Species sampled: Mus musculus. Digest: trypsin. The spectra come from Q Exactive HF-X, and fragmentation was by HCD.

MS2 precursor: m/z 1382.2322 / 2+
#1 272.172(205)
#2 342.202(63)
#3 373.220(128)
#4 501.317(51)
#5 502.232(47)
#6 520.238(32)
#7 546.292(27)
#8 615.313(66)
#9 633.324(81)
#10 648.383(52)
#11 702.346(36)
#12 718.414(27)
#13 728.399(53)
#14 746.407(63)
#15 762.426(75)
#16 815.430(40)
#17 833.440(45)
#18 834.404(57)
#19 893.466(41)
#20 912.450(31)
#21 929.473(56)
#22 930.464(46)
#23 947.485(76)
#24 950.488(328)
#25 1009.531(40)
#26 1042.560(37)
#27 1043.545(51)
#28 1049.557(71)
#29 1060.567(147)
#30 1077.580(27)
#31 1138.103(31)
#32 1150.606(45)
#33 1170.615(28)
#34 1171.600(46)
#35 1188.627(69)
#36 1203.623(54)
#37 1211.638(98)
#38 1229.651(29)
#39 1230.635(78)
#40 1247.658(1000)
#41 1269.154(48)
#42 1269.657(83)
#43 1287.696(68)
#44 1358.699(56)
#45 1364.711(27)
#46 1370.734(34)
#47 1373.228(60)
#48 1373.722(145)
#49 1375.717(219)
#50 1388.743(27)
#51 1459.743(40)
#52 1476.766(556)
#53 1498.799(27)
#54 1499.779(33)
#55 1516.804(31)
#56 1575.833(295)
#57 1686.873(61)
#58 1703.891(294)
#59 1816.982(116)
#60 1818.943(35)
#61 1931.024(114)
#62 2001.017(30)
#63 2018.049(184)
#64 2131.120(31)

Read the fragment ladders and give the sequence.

A neutral mass of 2762.450 Da follows from the precursor at m/z 1382.2322 with charge 2+.

We read the y series from the C-terminus, starting from water plus a proton (19.018):
y2 272.172: +253.154 = a gap consistent with P + R
y3 373.220: +101.048 = T
y4 501.317: +128.097 = K
y5 648.383: +147.066 = F
y6 762.426: +114.043 = N
y7 893.466: +131.040 = M
y8 950.488: +57.022 = G
y9 1049.557: +99.069 = V
y10 1150.606: +101.049 = T
y11 1247.658: +97.052 = P
y12 1375.717: +128.059 = Q
y13 1476.766: +101.049 = T
y14 1575.833: +99.067 = V
y15 1703.891: +128.058 = Q
y16 1816.982: +113.091 = L/I
y17 1931.024: +114.042 = N
y18 2018.049: +87.025 = S
y19 2131.120: +113.071 = L/I
Subtract the last y ion from the whole peptide (MH+): 632.34 = residues left unassigned

From the N-terminus, the b series, with one proton (1.007) as its origin:
b ion 342.202: +341.195 = residues left unassigned
b ion 546.292: +204.090 = a gap consistent with F + G
b ion 633.324: +87.032 = S
b ion 746.407: +113.083 = L/I
b ion 833.440: +87.033 = S
b ion 947.485: +114.045 = N
b ion 1060.567: +113.082 = L/I
b ion 1188.627: +128.060 = Q
b ion 1287.696: +99.069 = V
b ion 1388.743: +101.047 = T
b ion 1516.804: +128.061 = Q

Together the steps give (341.195 Da)(204.090 Da)SLSNLQVTQPTVGMNFKT(253.154 Da), with each open stretch written as its mass. L is written for L/I.

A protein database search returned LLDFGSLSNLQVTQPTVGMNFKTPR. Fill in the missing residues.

341.195 = LLD (calculated 341.195)
204.090 = FG (calculated 204.090)
253.154 = PR (calculated 253.154)
Peptide mass: 2762.443 Da (calculated).

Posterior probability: 0.99
Fragment ions:
272.172 y(2)
373.220 y(3)
501.317 y(4)
648.383 y(5)
762.426 y(6)
893.466 y(7)
950.488 y(8)
1049.557 y(9)
1150.606 y(10)
1247.658 y(11)
1375.717 y(12)
1476.766 y(13)
1575.833 y(14)
1703.891 y(15)
1816.982 y(16)
1931.024 y(17)
2018.049 y(18)
1009.531 y(18)^2+
2131.120 y(19)
1138.103 y(21)^2+
1211.638 y(22)^2+
1269.154 y(23)^2+
342.202 b(3)
546.292 b(5)
633.324 b(6)
746.407 b(7)
833.440 b(8)
947.485 b(9)
1060.567 b(10)
1188.627 b(11)
1287.696 b(12)
1388.743 b(13)
1516.804 b(14)
1229.651 y(11)-H2O
1230.635 y(11)-NH3
1358.699 y(12)-NH3
1459.743 y(13)-NH3
1686.873 y(15)-NH3
2001.017 y(18)-NH3
615.313 b(6)-H2O
728.399 b(7)-H2O
815.430 b(8)-H2O
929.473 b(9)-H2O
930.464 b(9)-NH3
1042.560 b(10)-H2O
1043.545 b(10)-NH3
1170.615 b(11)-H2O
1171.600 b(11)-NH3
1370.734 b(13)-H2O
1498.799 b(14)-H2O
1499.779 b(14)-NH3
718.414 a(7)
1373.228 p-H2O^2+
1373.722 p-NH3^2+
1269.657 y(23)^2+ M+1